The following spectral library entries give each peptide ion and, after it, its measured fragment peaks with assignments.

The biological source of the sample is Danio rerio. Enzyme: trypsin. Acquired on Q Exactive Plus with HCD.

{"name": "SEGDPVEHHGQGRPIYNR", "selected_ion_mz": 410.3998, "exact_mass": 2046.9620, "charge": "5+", "msms": [[101.07, 8, "imm(Q)"], [102.05, 11, "imm(E)"], [110.07, 97, "imm(H)"], [112.09, 10, "imm(R-NH3)"], [116.07, 13], [136.06, 8], [136.08, 13, "imm(Y)"], [140.14, 10], [145.06, 9, "GD-CO internal"], [154.05, 17], [169.06, 7], [169.13, 33, "PV-CO internal"], [171.08, 17], [173.05, 8, "GD internal"], [175.12, 26, "y1+"], [189.09, 39, "a2+"], [197.13, 10, "PV internal"], [216.63, 6], [217.08, 27, "b2+"], [221.10, 12], [230.17, 9], [248.18, 13], [249.10, 17, "EH-H2O internal"], [267.11, 23, "EH internal"], [272.17, 11], [275.12, 8, "HH internal"], [294.17, 11], [314.14, 7], [329.20, 17], [333.18, 9], [339.15, 17], [361.19, 7], [363.19, 20], [376.27, 23], [379.22, 7], [385.75, 12], [386.15, 6], [388.69, 8], [389.13, 13, "b4+"], [399.88, 36, "y10+++"], [405.91, 7], [415.71, 42], [415.97, 27], [433.88, 12], [445.56, 29, "y11+++"], [452.22, 31, "y3+"], [475.34, 16], [476.57, 8], [482.57, 34], [486.18, 12, "b5+"], [488.58, 15, "y12+++"], [488.77, 9], [521.60, 18, "y13+++"], [521.93, 27, "y13+++ isotope"], [530.78, 77, "y9++"], [540.24, 13], [553.95, 25, "y14+++"], [576.39, 11], [590.80, 12, "y10-NH3++"], [599.31, 100, "y10++"], [662.36, 22, "y5+"], [667.84, 22, "y11++"], [732.36, 13, "y12++"], [781.90, 8, "y13++"]]}
Estimated probability: 99%

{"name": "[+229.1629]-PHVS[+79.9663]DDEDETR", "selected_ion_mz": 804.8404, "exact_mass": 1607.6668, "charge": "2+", "msms": [[110.07, 1, "imm(H)"], [112.09, 1, "imm(R-NH3)"], [158.09, 1, "y1-NH3+"], [175.12, 5, "y1+"], [176.16, 1], [230.17, 8, "whole tag"], [259.14, 1, "y2-NH3+"], [276.17, 9, "y2+"], [387.20, 1, "y3-H2O+"], [401.57, 1], [405.21, 6, "y3+"], [436.29, 2, "a2+"], [464.28, 4, "b2+"], [468.93, 4], [469.26, 5], [469.59, 3], [520.24, 2, "y4+"], [523.28, 1], [535.35, 1, "a3+"], [553.75, 1, "b8-H3PO4++"], [563.35, 2, "b3+"], [577.29, 1], [601.34, 2], [618.27, 1, "b9-H3PO4++"], [632.37, 1, "b4-H3PO4+"], [649.28, 4, "y5+"], [677.28, 1], [687.87, 1], [702.88, 1], [703.39, 3], [706.39, 2], [707.40, 5], [726.97, 1], [741.85, 1], [746.85, 6], [747.40, 3, "b5-H3PO4+"], [755.35, 6], [755.85, 100, "parent-H3PO4++"], [764.30, 3, "y6+"], [764.86, 13], [862.42, 3, "b6-H3PO4+"], [879.33, 1, "y7+"], [948.35, 2, "y8-H3PO4+"], [1047.42, 2, "y9-H3PO4+"], [1106.49, 4, "b8-H3PO4+"], [1235.53, 2, "b9-H3PO4+"], [1281.53, 2], [1335.55, 2], [1352.57, 2], [1353.57, 6]]}
Estimated probability: 99%

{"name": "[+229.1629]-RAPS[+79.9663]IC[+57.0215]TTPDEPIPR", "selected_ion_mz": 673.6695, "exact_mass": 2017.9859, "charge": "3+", "msms": [[102.05, 9, "imm(E)"], [110.07, 5], [136.08, 4], [175.12, 13, "y1+"], [185.09, 4, "PD-CO internal"], [213.09, 7, "PD internal"], [215.16, 6], [229.16, 4, "b2++"], [230.17, 10, "whole tag"], [255.14, 16, "y2-NH3+"], [272.17, 13, "y2+"], [312.19, 39, "b4-H3PO4++"], [342.13, 5, "PDE internal"], [346.22, 7], [354.74, 11], [368.74, 14, "b5-H3PO4++"], [372.24, 6], [376.27, 14], [412.22, 10, "y7++"], [434.75, 7], [448.75, 8, "b6-H3PO4++"], [457.31, 4, "b2+"], [473.33, 5], [475.33, 4], [482.31, 42, "y4+"], [485.28, 4], [499.27, 6, "b7-H3PO4++"], [531.79, 5], [532.29, 5], [535.80, 5], [539.26, 4, "b7-H2O++"], [540.79, 5], [549.80, 13, "b8-H3PO4++"], [580.78, 9], [593.34, 5, "y5-H2O+"], [611.35, 39, "y5+"], [624.33, 12], [625.30, 5], [625.80, 20], [626.33, 9], [627.40, 4], [635.01, 10], [640.65, 10], [641.01, 100, "parent-H3PO4+++"], [642.30, 5], [644.43, 4], [646.67, 4], [647.01, 30], [655.84, 29, "b10-H3PO4++"], [664.84, 7], [667.66, 5, "parent-H2O+++"], [704.83, 8, "b10++"], [719.44, 6], [720.36, 13, "b11-H3PO4++"], [726.37, 5, "y6+"], [753.27, 5], [776.94, 8], [785.93, 5], [823.43, 37, "y7+"], [883.94, 4], [924.47, 8, "y8+"], [1025.52, 10, "y9+"], [1185.55, 8, "y10+"], [1298.63, 4, "y11+"]]}
Estimated probability: 99%